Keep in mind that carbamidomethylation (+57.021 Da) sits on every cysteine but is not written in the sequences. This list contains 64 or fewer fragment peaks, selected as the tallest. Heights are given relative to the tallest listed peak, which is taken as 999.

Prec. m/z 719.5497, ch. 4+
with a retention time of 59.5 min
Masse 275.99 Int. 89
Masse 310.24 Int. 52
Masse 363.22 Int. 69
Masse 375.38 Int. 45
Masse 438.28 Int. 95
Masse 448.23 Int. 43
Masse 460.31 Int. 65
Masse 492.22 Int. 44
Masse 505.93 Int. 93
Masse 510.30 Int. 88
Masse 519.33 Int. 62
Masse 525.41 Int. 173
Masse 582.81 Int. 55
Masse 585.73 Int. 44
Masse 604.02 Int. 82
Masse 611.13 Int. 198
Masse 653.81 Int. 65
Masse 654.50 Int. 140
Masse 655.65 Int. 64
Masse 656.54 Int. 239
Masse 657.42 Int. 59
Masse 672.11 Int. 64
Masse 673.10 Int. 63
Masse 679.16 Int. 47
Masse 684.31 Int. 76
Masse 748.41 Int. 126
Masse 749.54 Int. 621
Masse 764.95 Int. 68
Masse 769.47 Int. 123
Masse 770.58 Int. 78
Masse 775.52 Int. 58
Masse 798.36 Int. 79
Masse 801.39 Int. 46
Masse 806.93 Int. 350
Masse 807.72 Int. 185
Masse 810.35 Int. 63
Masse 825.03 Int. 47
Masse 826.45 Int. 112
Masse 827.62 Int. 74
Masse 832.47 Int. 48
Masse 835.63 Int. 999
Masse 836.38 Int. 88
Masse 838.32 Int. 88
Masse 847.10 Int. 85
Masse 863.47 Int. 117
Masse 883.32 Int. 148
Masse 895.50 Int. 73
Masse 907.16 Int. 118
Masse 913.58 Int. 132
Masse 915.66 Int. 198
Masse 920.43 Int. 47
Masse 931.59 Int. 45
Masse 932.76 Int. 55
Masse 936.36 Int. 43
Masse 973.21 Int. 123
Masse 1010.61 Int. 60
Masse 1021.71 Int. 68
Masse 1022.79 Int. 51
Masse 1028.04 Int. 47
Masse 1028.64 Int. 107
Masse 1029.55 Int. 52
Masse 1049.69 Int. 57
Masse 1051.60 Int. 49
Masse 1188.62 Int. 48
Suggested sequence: EVVKSEDGSDCGDADFDWDHTFSTR, probability 99%
Formula: C120H171N33O48S
Calculated mass: 2874.1675 Da
Share of listed intensity explained: 57%
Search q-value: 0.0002
Precursor neutral mass: 2874.170 Da
Annotation:
363.22,y3
510.30,y4
748.41,y6
863.47,y7
582.81,y9++
656.54,y10++
749.54,y12++
806.93,y13++
835.63,y14++
915.66,y15++
973.21,y16++
883.32,y23+++
931.59,b9
604.02,b11++
838.32,b22+++
492.22,y4-H2O
310.24,b3-H2O
438.28,b4-H2O
769.47,b7-H2O
525.41,y8++ or b5-H2O
826.45,b8-H2O or y14-H2O++
770.58,b7-H2O 13C

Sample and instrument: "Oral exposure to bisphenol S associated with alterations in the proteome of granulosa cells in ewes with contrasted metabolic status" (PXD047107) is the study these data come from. In terms of species, the sample is from Ovis aries. The study examines how chronic oral bisphenol S exposure (0 or 50 µg/kg/day) affects the granulosa cell proteome of ewes on restricted or well-fed diets, in a 2x2 design with 4 pooled biological replicates per group. Experimental condition: strain: Ile-de-France; material: granulosa cells from preovulatory follicles; fraction: gel band 1. Protease: trypsin. What were the spectra measured on? LTQ Orbitrap Velos. MS2 resolution: low (0.5 m/z tolerance).